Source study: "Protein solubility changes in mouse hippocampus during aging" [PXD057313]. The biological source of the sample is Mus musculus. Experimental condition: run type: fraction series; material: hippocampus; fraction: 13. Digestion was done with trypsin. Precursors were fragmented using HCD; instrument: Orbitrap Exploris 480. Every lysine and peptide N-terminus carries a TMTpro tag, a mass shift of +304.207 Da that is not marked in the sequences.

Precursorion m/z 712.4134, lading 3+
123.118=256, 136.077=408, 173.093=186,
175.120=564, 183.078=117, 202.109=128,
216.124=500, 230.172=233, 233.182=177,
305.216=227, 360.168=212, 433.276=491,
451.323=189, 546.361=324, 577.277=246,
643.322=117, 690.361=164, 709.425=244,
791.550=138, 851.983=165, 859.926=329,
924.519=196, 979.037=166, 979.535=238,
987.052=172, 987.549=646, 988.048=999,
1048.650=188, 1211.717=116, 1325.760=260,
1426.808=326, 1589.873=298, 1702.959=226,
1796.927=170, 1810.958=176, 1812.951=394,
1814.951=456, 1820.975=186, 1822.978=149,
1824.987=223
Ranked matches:
1. QLYTNYQEALKR - 0.99
Mods: only the fixed ones
Chemical formula: C84[13C]14H157N21[15N]4O27
Calculated mass: 2134.2032 Da
Explained intensity: 38%
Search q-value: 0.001
Source protein: Ras association (RalGDS/AF-6) and pleckstrin homology domains 1 (Raph1, F2Z3U3)
Location: 509-520
Stretches of unproven order: Q7-E8, A9-K11
Explained peaks:
y1	175.12
b1	433.28
Y immonium	136.08
y9	1426.81
b2	546.36
y10	1589.87
y8	1325.76
b3	709.43
tag ion	305.22
y11	1702.96
b5	924.52
y6	1048.65
y11 2+	851.98
y4	791.55
y7	1211.72